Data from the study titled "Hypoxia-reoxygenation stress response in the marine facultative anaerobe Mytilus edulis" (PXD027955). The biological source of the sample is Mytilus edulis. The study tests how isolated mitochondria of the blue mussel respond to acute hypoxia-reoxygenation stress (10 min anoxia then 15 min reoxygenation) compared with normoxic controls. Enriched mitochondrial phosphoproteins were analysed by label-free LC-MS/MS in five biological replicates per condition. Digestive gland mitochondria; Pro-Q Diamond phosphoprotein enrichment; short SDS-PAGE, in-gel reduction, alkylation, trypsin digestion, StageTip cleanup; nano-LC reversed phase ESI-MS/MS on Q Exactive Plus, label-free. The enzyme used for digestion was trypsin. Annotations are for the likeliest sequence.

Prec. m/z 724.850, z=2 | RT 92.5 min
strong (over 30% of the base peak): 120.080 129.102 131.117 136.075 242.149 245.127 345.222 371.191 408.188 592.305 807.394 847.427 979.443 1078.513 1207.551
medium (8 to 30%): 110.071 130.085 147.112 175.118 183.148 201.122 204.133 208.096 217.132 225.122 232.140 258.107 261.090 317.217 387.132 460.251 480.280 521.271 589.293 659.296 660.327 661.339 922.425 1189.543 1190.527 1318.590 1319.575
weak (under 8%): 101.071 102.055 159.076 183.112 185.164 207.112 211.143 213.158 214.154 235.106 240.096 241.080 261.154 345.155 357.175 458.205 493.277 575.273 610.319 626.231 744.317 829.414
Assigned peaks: 175.118 y1 +R, 232.140 y2 +G, 345.222 y3 +I, 460.251 y4 +D, 589.293 y5 +E, 660.327 y6 +A, 807.394 y7 +F, 922.425 y8 +D, 979.443 y9 +G, 1078.513 y10 +V, 1207.551 y11 +E, 242.149 b2 +LQ, 371.191 b3 +E, 1189.543 y11-H2O, 1190.527 y11-NH3, 1318.590 y12-NH3, 225.122 b2-NH3, 214.154 a2, 240.096 internal QE-H2O, 258.107 internal QE, 357.175 internal QEV, 101.071 imm. Q, 102.055 imm. E, 120.080 imm. F
Candidate peptides:
1. LQEVGDFAEDIGR, probable, 90%
Elemental formula: C62H97N17O23
Monoisotopic mass: 1447.6943 Da
Backbone bonds with an ion: 11 of 12
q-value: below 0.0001
Source protein: Receptor expression-enhancing protein (MEDL_48386, A0A8S3TWG9)
Position in protein: 170-182
Protein's organism: Mytilus edulis